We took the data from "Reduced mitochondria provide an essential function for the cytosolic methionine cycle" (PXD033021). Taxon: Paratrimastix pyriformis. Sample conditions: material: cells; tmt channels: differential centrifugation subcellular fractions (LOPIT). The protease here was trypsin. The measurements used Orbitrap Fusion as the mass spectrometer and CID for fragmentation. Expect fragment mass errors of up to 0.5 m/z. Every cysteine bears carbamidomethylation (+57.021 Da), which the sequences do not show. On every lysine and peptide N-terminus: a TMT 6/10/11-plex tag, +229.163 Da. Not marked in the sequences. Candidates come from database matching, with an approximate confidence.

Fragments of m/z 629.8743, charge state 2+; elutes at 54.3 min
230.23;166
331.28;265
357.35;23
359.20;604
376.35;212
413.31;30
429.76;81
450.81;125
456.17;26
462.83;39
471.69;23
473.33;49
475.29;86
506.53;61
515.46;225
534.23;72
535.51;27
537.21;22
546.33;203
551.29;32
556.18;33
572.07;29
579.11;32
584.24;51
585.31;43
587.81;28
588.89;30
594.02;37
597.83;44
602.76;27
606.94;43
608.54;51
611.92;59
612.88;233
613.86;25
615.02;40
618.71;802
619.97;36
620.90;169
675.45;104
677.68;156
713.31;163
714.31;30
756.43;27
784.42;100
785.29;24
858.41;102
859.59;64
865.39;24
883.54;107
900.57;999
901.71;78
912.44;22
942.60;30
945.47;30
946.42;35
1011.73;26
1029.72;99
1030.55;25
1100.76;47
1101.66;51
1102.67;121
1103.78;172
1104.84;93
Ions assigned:
* 376.35 = y1 +K
* 475.29 = y2 +V
* 546.33 = y3 +A
* 675.45 = y4 +E
* 900.57 = y6 +PQ
* 450.81 = y6^2
* 359.20 = b1 +E
* 456.17 = b2 +P
* 584.24 = b3 +Q
* 713.31 = b4 +E
* 784.42 = b5 +A
* 883.54 = b6 +V
* 865.39 = b6-H2O
* 331.28 = a1
* 756.43 = a5
* 620.90 = p-H2O^2
* 714.31 = b4 M+1
* 785.29 = b5 M+1
* 901.71 = y6 M+1
Rank 1: EPQEAVK 0.99
Mods: only the fixed ones
Calculated mass: 1257.7334 Da
Precursor mass error: +0.5 ppm
Intensity explained: 49%
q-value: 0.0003
Neutral mass: 1257.734 Da
Order taken from the database: none